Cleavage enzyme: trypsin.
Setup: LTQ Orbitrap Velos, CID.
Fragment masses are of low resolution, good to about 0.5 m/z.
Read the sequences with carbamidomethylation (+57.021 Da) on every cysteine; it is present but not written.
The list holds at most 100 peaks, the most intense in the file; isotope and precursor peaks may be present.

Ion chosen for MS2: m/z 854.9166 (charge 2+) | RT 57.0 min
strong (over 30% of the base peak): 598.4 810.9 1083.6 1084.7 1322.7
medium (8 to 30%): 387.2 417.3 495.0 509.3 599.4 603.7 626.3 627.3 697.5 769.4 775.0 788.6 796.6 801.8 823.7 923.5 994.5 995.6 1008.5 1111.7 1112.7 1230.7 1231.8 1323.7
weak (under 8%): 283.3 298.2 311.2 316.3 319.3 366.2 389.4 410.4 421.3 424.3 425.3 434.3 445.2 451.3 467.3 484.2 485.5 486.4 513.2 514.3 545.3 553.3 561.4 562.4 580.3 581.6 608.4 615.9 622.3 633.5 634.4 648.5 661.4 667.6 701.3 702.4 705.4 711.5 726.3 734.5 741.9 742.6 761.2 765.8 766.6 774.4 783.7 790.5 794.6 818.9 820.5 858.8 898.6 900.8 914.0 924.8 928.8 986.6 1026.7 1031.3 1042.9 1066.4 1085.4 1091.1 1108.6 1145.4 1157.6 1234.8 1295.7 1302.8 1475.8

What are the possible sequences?
#1 LSDYFPKPYPNPEAA: near certain

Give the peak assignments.
298.2 is b3-H2O; 316.3 is b3; 387.2 is y4; 451.3 is a4; 598.4 is y6; 599.4 is y6 13C; 608.4 is b5-H2O; 615.9 is y11++; 626.3 is b5; 697.5 is y12++; 705.4 is b6-H2O; 775.0 is b13++; 986.6 is y9; 1083.6 is y10; 1084.7 is y10 13C; 1111.7 is b9; 1112.7 is b9 13C; 1230.7 is y11; 1322.7 is b11; 1323.7 is b11 13C

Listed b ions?
b3, b5, b9, b11 and b13.

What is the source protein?
Cytochrome c1, heme protein, mitochondrial (CYC1, A0A287AZF9), residues 172 to 186 (other genes whose proteins hold it: 2).

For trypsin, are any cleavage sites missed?
Missed cleavages: none.

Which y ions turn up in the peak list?
y4, y6, y9, y10, y11 and y12.